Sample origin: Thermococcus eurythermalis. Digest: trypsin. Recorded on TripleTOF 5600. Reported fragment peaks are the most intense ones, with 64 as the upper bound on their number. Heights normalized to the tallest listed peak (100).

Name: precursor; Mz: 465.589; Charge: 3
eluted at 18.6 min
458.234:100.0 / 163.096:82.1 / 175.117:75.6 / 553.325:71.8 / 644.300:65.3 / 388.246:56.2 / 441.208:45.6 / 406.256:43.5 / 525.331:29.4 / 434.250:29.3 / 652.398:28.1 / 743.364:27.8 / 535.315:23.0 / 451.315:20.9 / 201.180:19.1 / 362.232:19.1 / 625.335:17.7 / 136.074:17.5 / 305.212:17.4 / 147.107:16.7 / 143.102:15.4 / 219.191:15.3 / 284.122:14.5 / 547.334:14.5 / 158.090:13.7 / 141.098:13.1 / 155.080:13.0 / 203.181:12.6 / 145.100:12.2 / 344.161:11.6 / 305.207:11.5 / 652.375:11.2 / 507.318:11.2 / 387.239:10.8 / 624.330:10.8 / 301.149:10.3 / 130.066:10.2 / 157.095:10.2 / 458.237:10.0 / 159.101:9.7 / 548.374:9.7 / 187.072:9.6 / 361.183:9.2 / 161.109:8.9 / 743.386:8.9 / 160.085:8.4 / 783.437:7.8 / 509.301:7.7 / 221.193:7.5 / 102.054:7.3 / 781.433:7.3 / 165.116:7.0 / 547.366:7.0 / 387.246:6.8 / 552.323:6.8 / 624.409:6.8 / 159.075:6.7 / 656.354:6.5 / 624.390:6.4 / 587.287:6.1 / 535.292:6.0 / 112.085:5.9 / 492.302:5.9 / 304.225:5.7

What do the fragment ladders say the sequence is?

Converting the precursor at m/z 465.589 (3+) to neutral mass gives 1393.745 Da.

The y ladder begins at 19.018 (water plus a proton) and is read from the C-terminus:
y1 175.117: +156.099 = R
y(n) 361.183: +186.066 = a gap that may be W, or A + D, or E + G (this step gives no order)
y(n) 458.237: +97.054 = P
y(n) 587.287: +129.050 = E
y(n) 644.300: +57.013 = G
y(n) 743.364: +99.064 = V
Remainder from the last y ion to MH+: 651.39 = an unassigned stretch

Starting from a proton (1.007), the b series reads from the N-terminus:
b1 406.256: +405.249 = T with the terminal +304.21
b2 553.325: +147.069 = F
b3 652.398: +99.073 = V

Sequence with mass gaps: [+304.2054]-TFVVGEP[gap 186.066]R.

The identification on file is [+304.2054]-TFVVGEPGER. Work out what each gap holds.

- GE: calculated 186.064, observed 186.066
The whole peptide comes to 1393.751 Da, against 1393.745 measured.

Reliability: 0.99
Assignments:
  175.117 y1
  553.325 b2
  644.300 y6
  441.208 y4-NH3
  406.256 b1
  525.331 a2
  652.398 b3
  743.364 y7
  535.315 b2-H2O
  305.212 cleaved tag
  284.122 internal-GEP
  158.090 y1-NH3
  344.161 y3-NH3
  458.237 y4
  361.183 y3
  102.054 Imm-E
  624.409 a3
  587.287 y5
  112.085 Imm-R-NH3